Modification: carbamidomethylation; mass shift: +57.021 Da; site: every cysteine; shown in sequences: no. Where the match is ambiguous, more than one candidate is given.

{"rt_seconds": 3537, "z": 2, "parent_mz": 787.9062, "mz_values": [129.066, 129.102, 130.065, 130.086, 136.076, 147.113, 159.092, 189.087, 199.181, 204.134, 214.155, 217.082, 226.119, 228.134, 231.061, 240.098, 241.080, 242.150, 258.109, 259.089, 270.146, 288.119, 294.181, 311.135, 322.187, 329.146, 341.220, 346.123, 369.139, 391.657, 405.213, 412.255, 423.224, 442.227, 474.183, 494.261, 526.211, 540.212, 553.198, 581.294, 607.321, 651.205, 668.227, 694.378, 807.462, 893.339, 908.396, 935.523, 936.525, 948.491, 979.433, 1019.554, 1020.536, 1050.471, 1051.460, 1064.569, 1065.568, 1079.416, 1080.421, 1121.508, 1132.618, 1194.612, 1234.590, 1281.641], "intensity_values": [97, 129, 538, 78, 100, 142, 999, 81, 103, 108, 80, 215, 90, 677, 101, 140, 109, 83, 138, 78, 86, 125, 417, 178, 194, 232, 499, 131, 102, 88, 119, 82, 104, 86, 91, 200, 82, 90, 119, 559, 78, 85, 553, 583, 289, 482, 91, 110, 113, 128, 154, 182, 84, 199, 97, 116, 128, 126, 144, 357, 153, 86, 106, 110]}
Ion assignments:
| m/z | ion |
|---|---|
| 147.113 | y1 |
| 204.134 | y2 |
| 908.396 | y8 |
| 979.433 | y9 |
| 1050.471 | y10 |
| 1121.508 | y11 |
| 1234.590 | y12 |
| 228.134 | b2 |
| 341.220 | b3 |
| 129.102 | y1-H2O |
| 130.086 | y1-NH3 |
Sequence: LNLIAAACENMGIGK
Match probability: 0.99
Chemical formula: C66H115N19O21S2
Calculated mass: 1573.7956 Da
Share of listed intensity explained: 21%
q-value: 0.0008
Source protein: dihydrofolate reductase (PSYICH_LOCUS3106, A0A9P0CPS8)
Organism: Psylliodes chrysocephalus
Neutral mass: 1573.798 Da
Order not fixed by the main ion series: L1-N2, C8-I13

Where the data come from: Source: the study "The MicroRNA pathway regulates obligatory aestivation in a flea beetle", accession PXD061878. Biological source: Psylliodes chrysocephalus. The sample: material: whole body, adult females (pool of 4). The peptides result from digestion with trypsin. Fragmentation: HCD; instrument: Q Exactive.